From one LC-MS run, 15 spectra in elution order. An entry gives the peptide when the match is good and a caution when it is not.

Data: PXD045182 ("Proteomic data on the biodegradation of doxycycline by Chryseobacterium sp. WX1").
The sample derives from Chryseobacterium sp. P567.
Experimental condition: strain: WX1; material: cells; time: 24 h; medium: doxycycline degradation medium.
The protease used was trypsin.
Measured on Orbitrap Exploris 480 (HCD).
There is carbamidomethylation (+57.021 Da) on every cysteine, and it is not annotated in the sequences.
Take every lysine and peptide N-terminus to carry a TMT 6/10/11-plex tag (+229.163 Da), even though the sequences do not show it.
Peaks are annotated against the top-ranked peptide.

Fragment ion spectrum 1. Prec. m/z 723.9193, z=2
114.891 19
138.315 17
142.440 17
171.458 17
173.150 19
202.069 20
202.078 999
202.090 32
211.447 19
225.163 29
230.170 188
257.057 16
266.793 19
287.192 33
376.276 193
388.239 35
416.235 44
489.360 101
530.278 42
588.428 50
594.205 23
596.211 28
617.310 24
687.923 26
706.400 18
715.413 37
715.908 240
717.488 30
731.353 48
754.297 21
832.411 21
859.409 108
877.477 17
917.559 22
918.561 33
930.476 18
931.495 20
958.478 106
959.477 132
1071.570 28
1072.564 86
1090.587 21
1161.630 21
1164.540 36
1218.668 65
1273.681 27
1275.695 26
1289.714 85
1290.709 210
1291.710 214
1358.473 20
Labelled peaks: y1 (376.276), y2 (489.360), y3 (588.428), y6 (917.559), b1 (287.192), b2 (416.235), b3 (530.278), b4 (617.310), b5 (731.353), b6 (859.409), b7 (958.478), b8 (1071.570), a2 (388.239), parent-NH3++ (715.413), cleaved tag (230.170)
Top candidate: GENSNQVIK
Confidence: 98%

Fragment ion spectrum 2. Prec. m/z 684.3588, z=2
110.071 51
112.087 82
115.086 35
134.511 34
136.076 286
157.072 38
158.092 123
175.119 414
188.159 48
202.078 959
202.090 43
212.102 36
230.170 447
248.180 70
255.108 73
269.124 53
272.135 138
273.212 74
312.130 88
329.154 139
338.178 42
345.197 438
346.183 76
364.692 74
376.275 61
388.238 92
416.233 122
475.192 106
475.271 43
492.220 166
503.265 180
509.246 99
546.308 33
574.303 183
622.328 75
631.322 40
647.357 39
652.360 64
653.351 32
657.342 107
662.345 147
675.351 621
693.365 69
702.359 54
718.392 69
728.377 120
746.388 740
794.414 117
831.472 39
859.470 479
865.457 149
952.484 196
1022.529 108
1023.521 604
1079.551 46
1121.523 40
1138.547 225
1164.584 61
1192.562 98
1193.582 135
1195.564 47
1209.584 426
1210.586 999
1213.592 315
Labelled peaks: y1 (175.119), y3 (346.183), y4 (509.246), y5 (622.328), y6 (693.365), y7 (794.414), y8 (865.457), y9 (952.484), y10 (1023.521), b1 (345.197), b2 (416.233), b3 (503.265), b4 (574.303), b5 (675.351), b6 (746.388), b7 (859.470), b8 (1022.529), b9 (1079.551), y1-NH3 (158.092), y2-NH3 (272.135), y3-NH3 (329.154), y4-NH3 (492.220), b5-H2O (657.342), b6-H2O (728.377), a2 (388.238), a3 (475.271), a4 (546.308), a5 (647.357), a6 (718.392), a7 (831.472), Imm-R-NH3 (112.087), Imm-Y (136.076), cleaved tag (230.170)
Top candidate: DASATAIYGNR
Confidence: 99%

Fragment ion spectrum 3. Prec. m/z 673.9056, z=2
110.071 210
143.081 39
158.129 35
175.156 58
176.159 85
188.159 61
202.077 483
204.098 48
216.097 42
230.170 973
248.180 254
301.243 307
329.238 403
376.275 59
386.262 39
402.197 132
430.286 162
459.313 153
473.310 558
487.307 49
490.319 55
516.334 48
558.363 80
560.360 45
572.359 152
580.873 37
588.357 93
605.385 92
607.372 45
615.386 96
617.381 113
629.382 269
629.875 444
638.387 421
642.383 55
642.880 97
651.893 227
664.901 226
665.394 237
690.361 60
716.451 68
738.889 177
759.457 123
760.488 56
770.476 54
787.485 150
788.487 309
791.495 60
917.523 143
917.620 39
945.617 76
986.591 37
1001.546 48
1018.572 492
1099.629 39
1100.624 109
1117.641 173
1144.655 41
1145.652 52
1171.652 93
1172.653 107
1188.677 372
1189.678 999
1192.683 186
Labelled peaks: y2 (204.098), y4 (402.197), y5 (759.457), y7 (917.523), y8 (1018.572), b1 (329.238), b2 (430.286), b3 (487.307), b4 (588.357), b5 (945.617), b5++ (473.310), b7++ (572.359), b8++ (629.382), y8-NH3 (1001.546), a1 (301.243), a3 (459.313), a4 (560.360), a5 (917.620), parent-H2O++ (664.901), parent-NH3++ (665.394), int. GTK (516.334), int. TGTK (617.381), cleaved tag (230.170)
Top candidate: VTGTKPTNA
Confidence: 85%

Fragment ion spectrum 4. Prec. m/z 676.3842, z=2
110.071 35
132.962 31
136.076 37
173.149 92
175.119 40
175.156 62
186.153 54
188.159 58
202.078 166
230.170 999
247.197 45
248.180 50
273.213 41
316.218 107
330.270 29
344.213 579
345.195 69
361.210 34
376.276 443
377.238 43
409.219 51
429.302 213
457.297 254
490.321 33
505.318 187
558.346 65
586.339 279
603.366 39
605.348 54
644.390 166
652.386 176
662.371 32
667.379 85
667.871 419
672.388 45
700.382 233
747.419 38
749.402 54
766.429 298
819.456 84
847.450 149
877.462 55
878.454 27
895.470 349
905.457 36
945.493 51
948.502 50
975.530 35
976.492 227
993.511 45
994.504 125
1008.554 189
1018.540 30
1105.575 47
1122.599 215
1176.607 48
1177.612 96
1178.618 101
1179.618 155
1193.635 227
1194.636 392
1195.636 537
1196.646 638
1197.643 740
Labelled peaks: y1 (376.276), y2 (505.318), y3 (652.386), y4 (766.429), y5 (895.470), y6 (1008.554), b1 (344.213), b2 (457.297), b3 (586.339), b4 (700.382), b5 (847.450), b6 (976.492), y4-NH3 (749.402), y5-H2O (877.462), a1 (316.218), a2 (429.302), a3 (558.346), a4 (672.388), a5 (819.456), a6 (948.502), parent-H2O++ (667.379), parent-NH3++ (667.871), cleaved tag (230.170)
Top candidate: NIENFEK
Confidence: 95%

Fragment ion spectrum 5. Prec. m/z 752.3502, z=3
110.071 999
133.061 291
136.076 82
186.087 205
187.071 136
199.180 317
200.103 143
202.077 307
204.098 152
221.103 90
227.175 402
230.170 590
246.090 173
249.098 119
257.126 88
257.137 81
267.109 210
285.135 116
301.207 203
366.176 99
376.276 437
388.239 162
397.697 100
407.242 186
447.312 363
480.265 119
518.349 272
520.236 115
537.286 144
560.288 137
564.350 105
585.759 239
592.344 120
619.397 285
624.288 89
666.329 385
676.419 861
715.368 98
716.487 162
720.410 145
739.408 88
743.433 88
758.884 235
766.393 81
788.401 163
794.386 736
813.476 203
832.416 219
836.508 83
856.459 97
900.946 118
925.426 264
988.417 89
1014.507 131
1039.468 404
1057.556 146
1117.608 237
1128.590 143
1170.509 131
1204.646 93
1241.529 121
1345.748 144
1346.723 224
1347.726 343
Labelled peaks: nothing assigned
Top candidate: not identified

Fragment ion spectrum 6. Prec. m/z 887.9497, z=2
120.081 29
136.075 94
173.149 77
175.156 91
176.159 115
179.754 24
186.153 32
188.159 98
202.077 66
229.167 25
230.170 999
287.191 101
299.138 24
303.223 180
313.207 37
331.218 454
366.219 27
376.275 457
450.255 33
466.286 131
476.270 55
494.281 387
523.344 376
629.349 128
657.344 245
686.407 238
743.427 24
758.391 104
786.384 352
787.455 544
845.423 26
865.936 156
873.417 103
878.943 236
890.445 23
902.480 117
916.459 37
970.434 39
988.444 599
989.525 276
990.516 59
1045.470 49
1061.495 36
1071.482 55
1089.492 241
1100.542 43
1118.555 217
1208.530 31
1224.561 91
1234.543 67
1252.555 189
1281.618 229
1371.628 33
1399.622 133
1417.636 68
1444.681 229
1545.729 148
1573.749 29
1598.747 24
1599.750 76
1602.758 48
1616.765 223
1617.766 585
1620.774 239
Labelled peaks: y1 (376.275), y2 (523.344), y3 (686.407), y4 (787.455), y5 (902.480), y7 (1118.555), y8 (1281.618), y9 (1444.681), b1 (331.218), b2 (494.281), b3 (657.344), b4 (786.384), b5 (873.417), b6 (988.444), b7 (1089.492), b8 (1252.555), b9 (1399.622), y7-H2O (1100.542), b2-H2O (476.270), b6-H2O (970.434), b7-H2O (1071.482), b8-H2O (1234.543), a1 (303.223), a2 (466.286), a3 (629.349), a4 (758.391), a5 (845.423), a7 (1061.495), a8 (1224.561), a9 (1371.628), parent-H2O++ (878.943), Imm-F (120.081), Imm-Y (136.075), cleaved tag (230.170)
Top candidate: TYYESDTYFK
Confidence: 99%

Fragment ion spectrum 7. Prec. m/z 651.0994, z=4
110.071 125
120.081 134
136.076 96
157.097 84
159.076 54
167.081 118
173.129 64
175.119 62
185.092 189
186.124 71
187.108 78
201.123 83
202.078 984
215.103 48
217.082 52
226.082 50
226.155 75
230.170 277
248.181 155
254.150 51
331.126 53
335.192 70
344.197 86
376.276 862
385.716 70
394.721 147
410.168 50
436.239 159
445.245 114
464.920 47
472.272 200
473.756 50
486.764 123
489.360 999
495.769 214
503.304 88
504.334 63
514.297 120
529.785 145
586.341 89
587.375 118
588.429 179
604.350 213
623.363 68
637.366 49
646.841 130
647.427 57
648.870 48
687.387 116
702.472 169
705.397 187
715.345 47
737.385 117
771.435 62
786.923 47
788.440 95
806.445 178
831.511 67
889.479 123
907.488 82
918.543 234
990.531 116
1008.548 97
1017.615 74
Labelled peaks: nothing assigned
Top candidate: no peptide assigned

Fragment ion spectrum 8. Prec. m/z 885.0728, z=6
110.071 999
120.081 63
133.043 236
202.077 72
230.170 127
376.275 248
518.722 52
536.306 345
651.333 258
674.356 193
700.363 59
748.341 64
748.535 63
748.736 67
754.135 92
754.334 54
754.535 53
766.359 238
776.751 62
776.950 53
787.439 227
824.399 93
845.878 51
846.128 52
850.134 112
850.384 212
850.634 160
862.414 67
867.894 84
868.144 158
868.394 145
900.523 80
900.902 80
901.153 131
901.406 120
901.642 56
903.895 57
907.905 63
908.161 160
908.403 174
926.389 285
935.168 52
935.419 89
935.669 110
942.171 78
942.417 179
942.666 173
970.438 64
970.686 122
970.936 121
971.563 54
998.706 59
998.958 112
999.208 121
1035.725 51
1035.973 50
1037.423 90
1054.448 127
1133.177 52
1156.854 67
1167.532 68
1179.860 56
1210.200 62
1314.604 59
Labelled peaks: y1 (376.275), y2 (536.306), y3 (651.333), y4 (766.359), y5 (926.389), y6 (1054.448), y7 (1167.532), y8 (1314.604), y23+++ (1037.423), b4 (674.356), b5 (787.439), b6 (900.523), b7 (971.563), b14+++ (700.363), b17+++ (824.399), b18+++ (862.414), b25+++ (1133.177), b26+++ (1156.854), b27+++ (1210.200), y6-H2O++ (518.722), Imm-H (110.071), Imm-F (120.081), Imm-C(cam) (133.043), cleaved tag (230.170)
Top candidate: ITDDIIAQCHQCGKPCDNHTNCANDACHLLFIQCDDCK
Confidence: 99%

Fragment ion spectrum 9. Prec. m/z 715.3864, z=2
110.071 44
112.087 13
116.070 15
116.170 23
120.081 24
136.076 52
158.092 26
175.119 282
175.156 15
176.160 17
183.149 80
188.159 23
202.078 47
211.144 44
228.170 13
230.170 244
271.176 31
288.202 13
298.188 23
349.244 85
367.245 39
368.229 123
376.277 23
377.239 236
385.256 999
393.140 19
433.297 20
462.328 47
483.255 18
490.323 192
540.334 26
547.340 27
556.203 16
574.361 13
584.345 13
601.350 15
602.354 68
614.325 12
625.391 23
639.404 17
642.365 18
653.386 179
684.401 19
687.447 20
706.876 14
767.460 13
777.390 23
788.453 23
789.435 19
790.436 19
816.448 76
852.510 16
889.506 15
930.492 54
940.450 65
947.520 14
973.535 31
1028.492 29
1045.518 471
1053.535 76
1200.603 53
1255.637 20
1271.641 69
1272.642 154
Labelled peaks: y1 (175.119), y2 (288.202), y3 (385.256), y5 (614.325), y6 (777.390), y7 (940.450), y8 (1053.535), b1 (377.239), b2 (490.323), b3 (653.386), b4 (816.448), b5 (930.492), b6 (1045.518), y1-NH3 (158.092), y2-NH3 (271.176), y3-H2O (367.245), y3-NH3 (368.229), y4-NH3 (483.255), b6-NH3 (1028.492), a1 (349.244), a2 (462.328), a3 (625.391), a4 (788.453), parent-NH3++ (706.876), int. PI-CO (183.149), int. PI (211.144), int. YND (393.140), int. YYND (556.203), Imm-R-NH3 (112.087), Imm-F (120.081), Imm-Y (136.076), cleaved tag (230.170)
Top candidate: FIYYNDPIR
Confidence: 99%

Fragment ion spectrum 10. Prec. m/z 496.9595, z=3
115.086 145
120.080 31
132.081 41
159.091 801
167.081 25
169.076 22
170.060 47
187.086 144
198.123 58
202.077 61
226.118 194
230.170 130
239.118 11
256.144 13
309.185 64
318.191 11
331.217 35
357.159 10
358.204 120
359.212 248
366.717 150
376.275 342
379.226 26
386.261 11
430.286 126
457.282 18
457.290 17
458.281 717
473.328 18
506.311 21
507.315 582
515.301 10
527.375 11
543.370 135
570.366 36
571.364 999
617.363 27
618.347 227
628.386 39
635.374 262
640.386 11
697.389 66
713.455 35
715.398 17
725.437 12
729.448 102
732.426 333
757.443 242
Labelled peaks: y1 (376.275), y2 (507.315), y3 (635.374), y3++ (318.191), y4 (732.426), y4++ (366.717), b1 (359.212), b2 (458.281), b3 (571.364), b4 (757.443), y3-H2O (617.363), y3-NH3 (618.347), y4-NH3 (715.398), y4-NH3++ (358.204), a1 (331.217), a2 (430.286), a3 (543.370), a4 (729.448), int. PQ-CO (198.123), int. PQ (226.118), int. PQM (357.159), Imm-W (159.091), cleaved tag (230.170)
Top candidate: EVIWPQMK
Confidence: 90%
Alternatives: EVLWPQMK (10%)
Leucine and isoleucine cannot be told apart here.

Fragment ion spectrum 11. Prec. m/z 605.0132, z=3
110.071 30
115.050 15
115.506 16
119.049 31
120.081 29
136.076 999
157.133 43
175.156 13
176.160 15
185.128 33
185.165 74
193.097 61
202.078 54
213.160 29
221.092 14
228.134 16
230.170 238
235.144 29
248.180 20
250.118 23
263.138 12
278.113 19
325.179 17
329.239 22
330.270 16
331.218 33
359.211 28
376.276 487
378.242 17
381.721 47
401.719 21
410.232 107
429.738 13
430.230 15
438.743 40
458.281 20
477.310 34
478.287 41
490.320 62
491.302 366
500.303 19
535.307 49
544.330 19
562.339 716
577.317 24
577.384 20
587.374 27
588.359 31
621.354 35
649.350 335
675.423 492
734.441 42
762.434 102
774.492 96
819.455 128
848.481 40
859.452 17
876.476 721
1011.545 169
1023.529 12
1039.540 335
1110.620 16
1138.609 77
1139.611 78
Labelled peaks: y1 (376.276), y2 (491.302), y3 (562.339), y4 (675.423), y5 (774.492), b1 (331.218), b2 (478.287), b3 (535.307), b4 (649.350), b5 (762.434), b6 (819.455), b7 (876.476), b8 (1039.540), b9 (1138.609), y3-H2O (544.330), b7-NH3 (859.452), a4 (621.354), a5 (734.441), a7 (848.481), a8 (1011.545), a9 (1110.620), int. GG (115.050), int. IA-CO (157.133), int. IA (185.128), int. VI-CO (185.165), int. GY-CO (193.097), int. VI (213.160), int. GY (221.092), int. NL (228.134), int. YV-CO (235.144), int. YV (263.138), int. GGY (278.113), Imm-F (120.081), Imm-Y (136.076), cleaved tag (230.170), b9 M+1 (1139.611)
Top candidate: TFGNLGGYVIADK
Confidence: 99%

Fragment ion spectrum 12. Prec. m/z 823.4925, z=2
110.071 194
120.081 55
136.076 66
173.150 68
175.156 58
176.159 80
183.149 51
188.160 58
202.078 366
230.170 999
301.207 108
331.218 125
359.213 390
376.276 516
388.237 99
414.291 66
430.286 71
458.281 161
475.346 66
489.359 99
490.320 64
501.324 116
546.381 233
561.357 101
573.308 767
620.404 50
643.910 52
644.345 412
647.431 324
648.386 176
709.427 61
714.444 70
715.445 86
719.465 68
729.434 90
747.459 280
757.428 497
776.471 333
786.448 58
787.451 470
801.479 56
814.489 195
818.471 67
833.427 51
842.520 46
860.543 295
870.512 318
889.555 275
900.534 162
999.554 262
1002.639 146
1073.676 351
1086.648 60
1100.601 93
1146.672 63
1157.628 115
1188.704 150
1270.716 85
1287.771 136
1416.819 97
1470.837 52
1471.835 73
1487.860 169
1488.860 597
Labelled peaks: y1 (376.276), y2 (489.359), y3 (546.381), y4 (647.431), y5 (776.471), y6 (889.555), y7 (1002.639), y8 (1073.676), y9 (1188.704), y10 (1287.771), b1 (359.213), b2 (458.281), b3 (573.308), b4 (644.345), b5 (757.428), b6 (870.512), b7 (999.554), b8 (1100.601), b9 (1157.628), b10 (1270.716), a1 (331.218), a2 (430.286), a5 (729.434), a6 (842.520), parent-H2O++ (814.489), cleaved tag (230.170)
Top candidate: EVDALIETGLK
Confidence: 99%

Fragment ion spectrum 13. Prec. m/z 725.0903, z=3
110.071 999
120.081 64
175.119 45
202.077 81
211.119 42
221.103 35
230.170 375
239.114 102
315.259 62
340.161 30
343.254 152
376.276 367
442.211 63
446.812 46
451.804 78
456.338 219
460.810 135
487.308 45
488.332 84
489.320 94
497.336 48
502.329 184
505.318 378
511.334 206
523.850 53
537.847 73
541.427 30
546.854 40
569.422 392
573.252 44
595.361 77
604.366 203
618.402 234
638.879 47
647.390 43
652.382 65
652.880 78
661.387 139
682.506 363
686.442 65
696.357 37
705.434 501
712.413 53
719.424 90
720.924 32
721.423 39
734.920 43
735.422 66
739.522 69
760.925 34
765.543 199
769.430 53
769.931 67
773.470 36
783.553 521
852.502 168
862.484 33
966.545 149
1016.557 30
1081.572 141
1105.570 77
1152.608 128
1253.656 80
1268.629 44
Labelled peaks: y1 (376.276), y2 (505.318), y3 (618.402), y4 (705.434), y5 (852.502), y6 (966.545), y7 (1081.572), y8 (1152.608), y9 (1253.656), b1 (343.254), b2 (456.338), b3 (569.422), b4 (682.506), b5 (783.553), b6++ (460.810), b7++ (511.334), b8++ (546.854), b9++ (604.366), b10++ (661.387), b11++ (734.920), y2-H2O (487.308), b5-H2O (765.543), b6-H2O++ (451.804), b7-H2O++ (502.329), b8-H2O++ (537.847), b9-H2O++ (595.361), b10-H2O++ (652.382), b10-NH3++ (652.880), b12-H2O++ (769.430), b12-NH3++ (769.931), a1 (315.259), a3 (541.427), parent-NH3+++ (719.424), int. TH-CO (211.119), int. TH-H2O (221.103), int. TH (239.114), int. THT (340.161), Imm-H (110.071), Imm-F (120.081), cleaved tag (230.170), b11++ M+1 (735.422)
Top candidate: ILIITHTADNFSIEK
Confidence: 99%

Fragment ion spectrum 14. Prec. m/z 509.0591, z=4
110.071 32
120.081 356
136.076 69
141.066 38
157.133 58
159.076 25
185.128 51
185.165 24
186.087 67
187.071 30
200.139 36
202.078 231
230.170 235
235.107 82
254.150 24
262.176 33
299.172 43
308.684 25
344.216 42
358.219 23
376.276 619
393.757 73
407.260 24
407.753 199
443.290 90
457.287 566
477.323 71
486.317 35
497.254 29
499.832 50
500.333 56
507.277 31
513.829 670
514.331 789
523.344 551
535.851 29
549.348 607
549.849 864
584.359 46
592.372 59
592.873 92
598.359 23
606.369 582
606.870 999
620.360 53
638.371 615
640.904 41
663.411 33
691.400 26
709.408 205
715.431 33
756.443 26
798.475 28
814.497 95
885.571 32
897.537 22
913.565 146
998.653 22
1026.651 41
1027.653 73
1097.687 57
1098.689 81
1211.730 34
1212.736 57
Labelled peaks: y1 (376.276), y2 (523.344), y2++ (262.176), y3 (638.371), y4 (709.408), b3++ (308.684), b4 (715.431), b4++ (358.219), b5 (814.497), b5++ (407.753), b6 (913.565), b6++ (457.287), b7 (1026.651), b7++ (513.829), b8 (1097.687), b8++ (549.348), b9 (1211.730), b9++ (606.369), y3-H2O (620.360), y4-H2O (691.400), a6 (885.571), a7 (998.653), int. LA-CO (157.133), int. AD-CO (159.076), int. LA (185.128), int. AN (186.087), int. AD (187.071), int. LAN (299.172), Imm-F (120.081), cleaved tag (230.170), b7++ M+1 (514.331)
Top candidate: RTEVVVLANLADFK
Confidence: 99%

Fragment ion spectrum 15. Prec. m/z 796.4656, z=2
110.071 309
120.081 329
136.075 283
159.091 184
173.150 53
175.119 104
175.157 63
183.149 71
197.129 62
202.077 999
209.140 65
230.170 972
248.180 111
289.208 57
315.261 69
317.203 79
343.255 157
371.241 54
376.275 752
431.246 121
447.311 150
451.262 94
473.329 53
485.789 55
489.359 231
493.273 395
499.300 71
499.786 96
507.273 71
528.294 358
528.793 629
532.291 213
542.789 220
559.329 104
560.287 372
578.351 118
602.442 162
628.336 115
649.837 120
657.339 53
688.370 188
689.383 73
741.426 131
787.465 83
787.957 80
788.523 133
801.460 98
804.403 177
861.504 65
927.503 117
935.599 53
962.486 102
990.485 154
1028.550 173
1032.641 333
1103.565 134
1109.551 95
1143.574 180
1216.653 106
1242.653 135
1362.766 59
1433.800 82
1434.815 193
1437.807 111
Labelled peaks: y1 (376.275), y2 (489.359), y3 (602.442), y4 (788.523), y6 (1032.641), b1 (317.203), b2 (431.246), b3 (560.287), b4 (657.339), b5 (804.403), b6 (990.485), b7 (1103.565), b8 (1216.653), a1 (289.208), a3 (532.291), a6 (962.486), parent-H2O++ (787.465), parent-NH3++ (787.957), Imm-F (120.081), Imm-W (159.091), cleaved tag (230.170)
Top candidate: SNEPFWLLK
Confidence: 50%
Alternatives: SNEPFWLIK (50%)
Leucine and isoleucine cannot be told apart here.